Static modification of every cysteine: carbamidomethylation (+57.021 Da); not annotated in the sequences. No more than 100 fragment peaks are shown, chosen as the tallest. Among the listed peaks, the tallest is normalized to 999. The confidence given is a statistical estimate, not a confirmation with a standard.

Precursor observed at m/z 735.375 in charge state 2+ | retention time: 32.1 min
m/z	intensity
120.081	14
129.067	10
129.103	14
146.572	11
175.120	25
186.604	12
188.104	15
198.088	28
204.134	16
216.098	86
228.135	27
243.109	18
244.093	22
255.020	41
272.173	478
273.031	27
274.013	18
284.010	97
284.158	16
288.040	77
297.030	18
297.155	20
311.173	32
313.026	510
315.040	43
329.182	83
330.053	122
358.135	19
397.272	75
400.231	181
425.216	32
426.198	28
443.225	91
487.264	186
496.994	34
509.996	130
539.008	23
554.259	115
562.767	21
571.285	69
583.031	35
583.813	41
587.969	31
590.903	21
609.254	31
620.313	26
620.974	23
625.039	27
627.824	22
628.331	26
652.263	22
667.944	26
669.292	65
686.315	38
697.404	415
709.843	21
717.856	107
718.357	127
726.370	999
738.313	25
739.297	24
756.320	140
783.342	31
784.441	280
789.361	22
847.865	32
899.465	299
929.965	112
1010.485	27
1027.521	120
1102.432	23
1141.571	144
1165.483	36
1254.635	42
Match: QSLNQDSPLSQPR, 0.99
Mods: none; Calculated mass: 1468.7270 Da; Share of listed intensity explained: 66%; Backbone bonds with an ion: 10 of 12; Protein's organism: Homo sapiens; Precursor neutral mass: 1468.735 Da
Peak labels:
- 726.370: precursor-H2O^2
- 272.173: y2
- 697.404: y6
- 899.465: y8
- 784.441: y7
- 487.264: y4
- 400.231: y3
- 1141.571: y10
- 756.320: b7-NH3
- 1027.521: y9
- 554.259: b5-NH3
- 443.225: b4
- 216.098: b2
- 329.182: b3
- 571.285: b5
- 669.292: b6-NH3
- 1254.635: y11
- 686.315: b6
- 311.173: b3-H2O
- 425.216: b4-H2O
- 426.198: b4-NH3
- 198.088: b2-H2O
- 228.135: internal LN
- 1010.485: y9-NH3
- 628.331: y11^2 13C
- 175.120: y1
- 627.824: y11^2
- 244.093: internal QD
- 562.767: y10-NH3^2
- 358.135: internal NQD
- 243.109: internal NQ
- 188.104: a2

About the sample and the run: Sample origin: Homo sapiens. Fragmentation was done with HCD.